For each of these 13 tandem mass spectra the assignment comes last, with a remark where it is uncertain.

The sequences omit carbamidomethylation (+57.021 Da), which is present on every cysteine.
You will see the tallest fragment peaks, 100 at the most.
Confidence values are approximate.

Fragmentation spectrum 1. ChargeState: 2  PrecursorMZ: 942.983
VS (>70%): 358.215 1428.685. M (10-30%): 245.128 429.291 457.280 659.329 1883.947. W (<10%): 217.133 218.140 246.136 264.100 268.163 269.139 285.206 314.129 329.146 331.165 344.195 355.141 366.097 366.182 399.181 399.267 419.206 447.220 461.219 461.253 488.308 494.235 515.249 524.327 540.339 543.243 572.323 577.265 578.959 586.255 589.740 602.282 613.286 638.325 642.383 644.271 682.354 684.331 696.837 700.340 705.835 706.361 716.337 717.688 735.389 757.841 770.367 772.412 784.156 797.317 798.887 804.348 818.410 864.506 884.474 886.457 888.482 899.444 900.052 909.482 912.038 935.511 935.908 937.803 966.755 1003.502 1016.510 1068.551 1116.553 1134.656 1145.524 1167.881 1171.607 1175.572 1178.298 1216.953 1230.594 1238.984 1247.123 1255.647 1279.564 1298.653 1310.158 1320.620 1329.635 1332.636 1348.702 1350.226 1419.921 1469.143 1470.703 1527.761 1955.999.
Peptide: MIIVPTDTQNIFFMSK
Posterior probability: 0.85
Lower-ranked matches: n/a
Mods: none; Monoisotopic mass: 1883.9525 Da; Intensity explained: 41%; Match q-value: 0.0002; From protein: Alpha-1-antichymotrypsin (SERPINA3, P01011); Observed mass: 1883.951 Da
Ions assigned:
  1428.685 y12
  358.215 b3
  457.280 b4
  245.128 b2
  659.329 y5
  429.291 a4
  772.412 y6
  1527.761 y13
  886.457 y7
  217.133 a2
  705.835 y12-H2O++
  1230.594 y10
  543.243 PTDTQ internal
  494.235 y4-H2O

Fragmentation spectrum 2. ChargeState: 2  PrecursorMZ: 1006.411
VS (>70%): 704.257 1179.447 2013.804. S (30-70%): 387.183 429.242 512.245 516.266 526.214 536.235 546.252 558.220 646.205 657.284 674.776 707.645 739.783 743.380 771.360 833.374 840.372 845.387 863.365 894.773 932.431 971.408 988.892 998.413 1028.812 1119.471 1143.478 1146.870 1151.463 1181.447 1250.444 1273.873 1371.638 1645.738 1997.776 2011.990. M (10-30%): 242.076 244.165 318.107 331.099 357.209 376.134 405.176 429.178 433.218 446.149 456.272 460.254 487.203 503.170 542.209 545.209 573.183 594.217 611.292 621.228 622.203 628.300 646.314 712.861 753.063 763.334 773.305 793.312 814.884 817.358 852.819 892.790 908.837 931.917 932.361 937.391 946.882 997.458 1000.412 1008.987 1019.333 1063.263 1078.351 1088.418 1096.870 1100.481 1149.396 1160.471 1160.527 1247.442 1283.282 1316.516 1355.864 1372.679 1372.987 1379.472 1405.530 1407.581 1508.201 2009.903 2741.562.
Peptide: EVVTSEDGSDCPEAMDLGT
Posterior probability: 0.70
Lower-ranked matches: n/a
Observed mass: 2010.807 Da
Ions assigned:
  1179.447 b11
  536.235 y5
  516.266 b5
  833.374 y8
  387.183 y4-H2O
  429.242 b4
  817.358 b8
  1405.530 b13

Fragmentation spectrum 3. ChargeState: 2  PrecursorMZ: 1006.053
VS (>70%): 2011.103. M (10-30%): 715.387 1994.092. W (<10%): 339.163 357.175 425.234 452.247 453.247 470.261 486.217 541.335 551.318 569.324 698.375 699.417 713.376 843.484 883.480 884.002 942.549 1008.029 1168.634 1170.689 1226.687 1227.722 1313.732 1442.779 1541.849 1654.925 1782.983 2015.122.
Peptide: Q[Deamidated]VQLVQ[Deamidated]SGAEVRKPGASVR
Posterior probability: 0.85
Lower-ranked matches: n/a
Mods: deamidation on Q1 and deamidation on Q6; Monoisotopic mass: 2010.0858 Da; Intensity explained: 76%; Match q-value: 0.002; From protein: Immunoglobulin epsilon heavy chain (P0DOX4); Observed mass: 2010.091 Da
Ions assigned:
  2011.103 precursor
  470.261 b4
  357.175 b3
  1782.983 y17
  1313.732 y13
  569.324 b5
  1442.779 y14
  698.375 b6
  1541.849 y15
  339.163 b3-H2O
  1654.925 y16
  883.480 y17-NH3++
  541.335 a5
  1226.687 y12
  452.247 b4-H2O
  551.318 b5-H2O
  713.376 b13++

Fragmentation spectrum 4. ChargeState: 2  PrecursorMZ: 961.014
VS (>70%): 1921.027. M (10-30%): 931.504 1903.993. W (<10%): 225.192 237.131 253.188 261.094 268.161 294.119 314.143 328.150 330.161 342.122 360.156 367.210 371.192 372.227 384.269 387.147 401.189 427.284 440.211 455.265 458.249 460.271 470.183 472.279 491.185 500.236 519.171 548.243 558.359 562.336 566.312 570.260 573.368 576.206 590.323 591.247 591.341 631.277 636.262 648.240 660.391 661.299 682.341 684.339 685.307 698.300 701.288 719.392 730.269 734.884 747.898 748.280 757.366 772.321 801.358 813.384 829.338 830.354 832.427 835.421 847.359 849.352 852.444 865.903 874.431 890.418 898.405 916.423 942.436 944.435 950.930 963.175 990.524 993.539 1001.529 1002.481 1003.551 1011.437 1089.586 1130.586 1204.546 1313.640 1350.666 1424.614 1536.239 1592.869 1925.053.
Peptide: [Delta:H(2)C(2)]-ILEAHQNVAQMSLIEAK
Posterior probability: 0.40
Lower-ranked matches: n/a
Observed mass: 1920.013 Da
Ions assigned:
  931.504 b8
  832.427 b7
  734.884 y13++
  590.323 b5
  562.336 a5
  460.271 y4
  660.391 y6
  1089.586 y10
  573.368 y5
  852.444 b15++
  253.188 b2
  990.524 y9
  330.161 y3-NH3
  1130.586 b10
  225.192 a2

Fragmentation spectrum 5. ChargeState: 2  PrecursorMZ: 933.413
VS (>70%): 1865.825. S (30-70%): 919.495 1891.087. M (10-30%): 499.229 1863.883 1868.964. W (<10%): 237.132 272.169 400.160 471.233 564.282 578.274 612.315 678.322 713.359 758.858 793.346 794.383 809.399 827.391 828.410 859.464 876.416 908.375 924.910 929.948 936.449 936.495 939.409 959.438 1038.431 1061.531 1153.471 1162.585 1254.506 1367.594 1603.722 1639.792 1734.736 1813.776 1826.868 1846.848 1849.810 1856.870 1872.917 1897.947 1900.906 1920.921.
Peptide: FDHVITNMN[Deamidated]N[Deamidated]NYEPR
Posterior probability: 0.75
Lower-ranked matches: FDHVITN[Deamidated]MNN[Deamidated]NYEPR, probability 0.20
These differ only in where the modification sits.
From protein: Complement C1q subcomponent subunit B (C1QB, P02746); Observed mass: 1864.811 Da
Ions assigned, taking the likeliest candidate:
  1865.825 precursor
  499.229 b4
  612.315 b5
  1603.722 y13
  400.160 b3
  1254.506 y10
  1367.594 y11
  924.910 precursor-NH3++
  713.359 b6
  272.169 y2
  908.375 y7
  471.233 a4
  793.346 y6
  809.399 b7-H2O
  1153.471 y9
  678.322 y5
  564.282 y4

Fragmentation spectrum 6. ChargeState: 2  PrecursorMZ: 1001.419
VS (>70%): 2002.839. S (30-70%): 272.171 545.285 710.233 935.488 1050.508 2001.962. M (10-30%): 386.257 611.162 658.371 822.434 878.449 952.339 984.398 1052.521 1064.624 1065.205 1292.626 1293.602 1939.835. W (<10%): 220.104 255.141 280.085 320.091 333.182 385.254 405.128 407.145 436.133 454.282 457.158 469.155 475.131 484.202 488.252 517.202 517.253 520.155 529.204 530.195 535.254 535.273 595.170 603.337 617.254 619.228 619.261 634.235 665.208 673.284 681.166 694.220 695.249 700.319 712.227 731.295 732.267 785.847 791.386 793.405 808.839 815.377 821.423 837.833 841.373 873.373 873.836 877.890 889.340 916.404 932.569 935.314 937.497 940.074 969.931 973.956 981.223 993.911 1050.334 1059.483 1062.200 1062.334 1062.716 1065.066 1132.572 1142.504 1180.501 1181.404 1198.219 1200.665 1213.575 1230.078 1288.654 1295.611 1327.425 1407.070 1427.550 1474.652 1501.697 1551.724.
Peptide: GDM[Oxidation]MCVNQN[Deamidated]GGYLCIPR
Posterior probability: 0.90
Lower-ranked matches: GDMM[Oxidation]CVNQN[Deamidated]GGYLCIPR, probability 0.10
These differ only in where the modification sits.
Mods: oxidation on M3 and deamidation on N9; Monoisotopic mass: 2000.8213 Da; Intensity explained: 35%; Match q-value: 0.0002; From protein: Fibulin-5 (FBLN5, Q9UBX5); Observed mass: 2000.823 Da
Ions assigned, taking the likeliest candidate:
  545.285 y4
  1050.508 y9
  710.233 b6
  935.488 y8
  272.171 y2
  878.449 y7
  952.339 b8
  658.371 y5
  611.162 b5
  1292.626 y11
  1050.334 b9-NH3
  255.141 y2-NH3
  935.314 b8-NH3
  385.254 y3
  1551.724 y13
  320.091 b3
  1181.404 b11
  821.423 y6
  1327.425 b12-NH3

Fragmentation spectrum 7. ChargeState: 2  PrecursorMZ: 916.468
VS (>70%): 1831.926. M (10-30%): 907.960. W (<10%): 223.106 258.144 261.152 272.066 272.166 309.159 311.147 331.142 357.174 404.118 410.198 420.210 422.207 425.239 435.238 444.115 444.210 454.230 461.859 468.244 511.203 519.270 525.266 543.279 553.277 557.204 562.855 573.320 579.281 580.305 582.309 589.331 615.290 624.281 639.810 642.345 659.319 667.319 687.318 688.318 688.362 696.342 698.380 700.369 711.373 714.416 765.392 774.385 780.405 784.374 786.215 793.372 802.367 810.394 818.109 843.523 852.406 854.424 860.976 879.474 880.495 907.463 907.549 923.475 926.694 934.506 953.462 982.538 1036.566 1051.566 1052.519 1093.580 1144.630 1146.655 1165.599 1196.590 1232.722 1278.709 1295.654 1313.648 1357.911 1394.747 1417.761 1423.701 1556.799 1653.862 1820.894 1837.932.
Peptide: [Delta:H(2)C(2)]-HFLENLVTAFDVGSEK
Posterior probability: 0.85
Lower-ranked matches: n/a
Mods: an acetaldehyde adduct on the N-terminus; Monoisotopic mass: 1830.9152 Da; Intensity explained: 49%; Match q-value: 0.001; From protein: Collagen alpha-1(XIV) chain (COL14A1, Q05707); Observed mass: 1830.921 Da
Ions assigned:
  1831.926 precursor
  907.960 precursor-NH3++
  780.405 b6
  311.147 b2
  553.277 b4
  953.462 y9
  667.319 b5
  519.270 y5
  1295.654 b11-H2O
  1052.519 y10
  420.210 y4
  696.342 y13-NH3++
  879.474 b7
  852.406 y8
  907.463 precursor-H2O++
  1165.599 y11
  258.144 y2-H2O
  1313.648 b11
  1556.799 b14
  1051.566 b9

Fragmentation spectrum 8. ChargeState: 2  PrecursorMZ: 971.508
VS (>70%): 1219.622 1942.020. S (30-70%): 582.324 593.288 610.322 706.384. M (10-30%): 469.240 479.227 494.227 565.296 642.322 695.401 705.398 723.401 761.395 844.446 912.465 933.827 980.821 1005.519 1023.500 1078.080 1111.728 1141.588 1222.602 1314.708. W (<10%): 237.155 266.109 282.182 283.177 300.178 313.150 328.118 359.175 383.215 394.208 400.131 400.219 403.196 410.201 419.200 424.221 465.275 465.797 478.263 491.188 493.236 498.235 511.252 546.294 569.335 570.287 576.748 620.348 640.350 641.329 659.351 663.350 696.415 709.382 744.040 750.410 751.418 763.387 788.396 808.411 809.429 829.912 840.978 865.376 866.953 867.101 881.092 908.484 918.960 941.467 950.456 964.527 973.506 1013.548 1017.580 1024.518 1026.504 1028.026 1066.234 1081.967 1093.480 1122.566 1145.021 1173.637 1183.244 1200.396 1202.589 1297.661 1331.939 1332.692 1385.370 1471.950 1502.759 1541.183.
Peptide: ISVN[Ammonia-loss]NVLPVFDNLMQQK
Posterior probability: 0.20
Lower-ranked matches: ISVNN[Ammonia-loss]VLPVFDNLMQQK, probability 0.20
These differ only in where the modification sits.
Observed mass: 1941.001 Da
Ions assigned, taking the likeliest candidate:
  1219.622 y10
  1942.020 precursor
  582.324 a6
  610.322 b6
  706.384 b7-NH3
  593.288 b6-NH3
  723.401 b7
  494.227 b5-NH3
  705.398 b7-H2O
  1314.708 y11-H2O
  1023.500 y8
  761.395 y6
  1202.589 y10-NH3
  493.236 b5-H2O
  424.221 N[Ammonia-loss]NVL internal
  1332.692 y11
  511.252 b5
  282.182 b3-H2O
  410.201 VN[Ammonia-loss]NV internal
  1122.566 y9
  359.175 NLM internal

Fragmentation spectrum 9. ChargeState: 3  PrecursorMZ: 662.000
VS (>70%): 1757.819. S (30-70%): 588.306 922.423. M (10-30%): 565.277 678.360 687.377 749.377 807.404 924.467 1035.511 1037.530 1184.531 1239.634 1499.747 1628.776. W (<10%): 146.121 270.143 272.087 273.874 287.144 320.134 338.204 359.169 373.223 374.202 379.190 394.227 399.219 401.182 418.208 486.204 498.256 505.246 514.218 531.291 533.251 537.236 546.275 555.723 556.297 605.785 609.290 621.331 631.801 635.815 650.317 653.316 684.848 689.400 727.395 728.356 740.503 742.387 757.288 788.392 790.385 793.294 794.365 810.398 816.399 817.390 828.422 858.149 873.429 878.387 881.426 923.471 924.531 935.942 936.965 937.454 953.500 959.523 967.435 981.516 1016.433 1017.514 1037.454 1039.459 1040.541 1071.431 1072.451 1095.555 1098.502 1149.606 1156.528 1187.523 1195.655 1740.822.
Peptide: unidentified
Observed mass: 1982.978 Da

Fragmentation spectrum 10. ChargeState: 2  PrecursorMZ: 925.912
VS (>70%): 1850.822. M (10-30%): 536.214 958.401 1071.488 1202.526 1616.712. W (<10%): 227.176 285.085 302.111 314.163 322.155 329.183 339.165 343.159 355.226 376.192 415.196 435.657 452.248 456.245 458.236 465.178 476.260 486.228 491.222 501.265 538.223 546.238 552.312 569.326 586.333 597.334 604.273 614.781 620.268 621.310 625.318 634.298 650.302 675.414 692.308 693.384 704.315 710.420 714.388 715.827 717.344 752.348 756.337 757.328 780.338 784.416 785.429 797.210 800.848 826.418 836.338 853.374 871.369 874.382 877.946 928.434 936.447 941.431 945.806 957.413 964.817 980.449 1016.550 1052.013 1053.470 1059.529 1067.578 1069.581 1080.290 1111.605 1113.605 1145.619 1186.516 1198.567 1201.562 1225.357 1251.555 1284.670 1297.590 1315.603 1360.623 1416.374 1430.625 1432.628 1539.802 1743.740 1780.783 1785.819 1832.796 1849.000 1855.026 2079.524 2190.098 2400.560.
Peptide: AYWDIMISNHQ[Deamidated]N[Deamidated]SNR
Posterior probability: 0.55
Lower-ranked matches: AYWDIMISN[Deamidated]HQN[Deamidated]SNR, probability 0.40
These differ only in where the modification sits.
From protein: Serum amyloid A-4 protein (SAA4, P35542); Observed mass: 1849.809 Da
Ions assigned, taking the likeliest candidate:
  1850.822 precursor
  958.401 y8
  536.214 b4
  1071.488 y9
  1202.526 y10
  1616.712 y13
  1315.603 y11
  376.192 y3
  1297.590 y11-H2O
  780.338 b6
  491.222 y4
  871.369 y7
  715.827 y12++
  620.268 y5
  415.196 WDI internal
  757.328 y6
  465.178 YWD internal
  752.348 a6
  546.238 WDIM internal
  980.449 b8
  1053.470 y9-H2O
  1360.623 b11
  1430.625 y12

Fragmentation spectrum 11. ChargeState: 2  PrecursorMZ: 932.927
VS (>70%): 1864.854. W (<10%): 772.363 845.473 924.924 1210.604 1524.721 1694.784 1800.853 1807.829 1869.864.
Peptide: GP[Oxidation]P[Oxidation]GPM[Oxidation]GPP[Oxidation]GLAGPP[Oxidation]GESGR
Posterior probability: 0.20
Lower-ranked matches: GP[Oxidation]P[Oxidation]GP[Oxidation]MGPP[Oxidation]GLAGPP[Oxidation]GESGR, probability 0.05; GP[Oxidation]P[Oxidation]GPMGP[Oxidation]P[Oxidation]GLAGPP[Oxidation]GESGR, probability 0.05
These differ only in where the modification sits.
Observed mass: 1863.839 Da
Ions assigned, taking the likeliest candidate:
  1864.854 precursor
  1694.784 y18
  772.363 y8
  1807.829 y19
  1524.721 y16

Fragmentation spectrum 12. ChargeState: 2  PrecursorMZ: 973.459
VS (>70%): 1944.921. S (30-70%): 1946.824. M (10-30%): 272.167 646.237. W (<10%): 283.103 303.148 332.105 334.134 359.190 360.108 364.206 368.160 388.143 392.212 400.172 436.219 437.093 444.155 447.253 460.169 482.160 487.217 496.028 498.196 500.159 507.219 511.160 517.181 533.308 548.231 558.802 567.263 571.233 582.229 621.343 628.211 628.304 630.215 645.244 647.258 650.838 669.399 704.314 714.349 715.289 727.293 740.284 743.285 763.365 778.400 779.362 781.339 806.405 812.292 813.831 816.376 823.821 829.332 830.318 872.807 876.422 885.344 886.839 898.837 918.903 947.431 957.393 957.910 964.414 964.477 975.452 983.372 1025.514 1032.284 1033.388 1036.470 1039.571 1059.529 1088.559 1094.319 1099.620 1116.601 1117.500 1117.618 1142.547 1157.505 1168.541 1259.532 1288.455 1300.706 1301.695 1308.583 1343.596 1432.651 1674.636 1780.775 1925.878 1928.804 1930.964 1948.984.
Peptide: AN[Deamidated]NSQ[Deamidated]EPSPQLASSVASTR
Posterior probability: 0.25
Lower-ranked matches: ANN[Deamidated]SQ[Deamidated]EPSPQLASSVASTR, probability 0.20; AN[Deamidated]N[Deamidated]SQEPSPQLASSVASTR, probability 0.05
These differ only in where the modification sits.
Observed mass: 1944.903 Da
Ions assigned, taking the likeliest candidate:
  646.237 b6
  778.400 y8
  1300.706 y13
  533.308 y5
  283.103 b3-H2O
  628.211 b6-H2O
  1116.601 y11
  517.181 b5
  812.292 b8-H2O
  830.318 b8
  743.285 b7
  558.802 y11++
  650.838 y13++
  1308.583 b13-H2O
  500.159 b5-NH3
  388.143 b4
  715.289 a7

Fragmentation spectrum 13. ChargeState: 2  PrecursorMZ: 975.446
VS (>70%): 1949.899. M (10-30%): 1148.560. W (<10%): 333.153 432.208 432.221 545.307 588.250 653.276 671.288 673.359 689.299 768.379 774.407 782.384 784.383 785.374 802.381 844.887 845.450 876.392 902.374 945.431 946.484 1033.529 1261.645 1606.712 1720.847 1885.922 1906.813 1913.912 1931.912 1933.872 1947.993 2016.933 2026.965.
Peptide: FNAVLTNPQGDYDTSTGK, carrying a sodium ion in place of a proton (+21.982 Da) at an undetermined site
Posterior probability: 0.40
Lower-ranked matches: n/a
Observed mass: 1948.877 Da
Ions assigned:
  545.307 b5
  333.153 b3
  844.887 y16++
  432.221 b4

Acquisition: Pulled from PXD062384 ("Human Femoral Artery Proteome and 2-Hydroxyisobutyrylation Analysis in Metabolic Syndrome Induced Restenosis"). The specimen is from Homo sapiens. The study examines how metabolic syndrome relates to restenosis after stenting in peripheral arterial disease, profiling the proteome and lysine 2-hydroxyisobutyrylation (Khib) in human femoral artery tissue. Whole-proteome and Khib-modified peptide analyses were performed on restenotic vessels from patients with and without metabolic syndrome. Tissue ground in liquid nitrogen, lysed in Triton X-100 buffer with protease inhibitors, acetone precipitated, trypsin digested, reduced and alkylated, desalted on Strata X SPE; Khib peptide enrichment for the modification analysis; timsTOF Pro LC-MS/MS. The peptides result from digestion with trypsin. Instrument = timsTOF Pro. Fragment peaks have been charge-reduced to 1+ wherever their charge could be determined.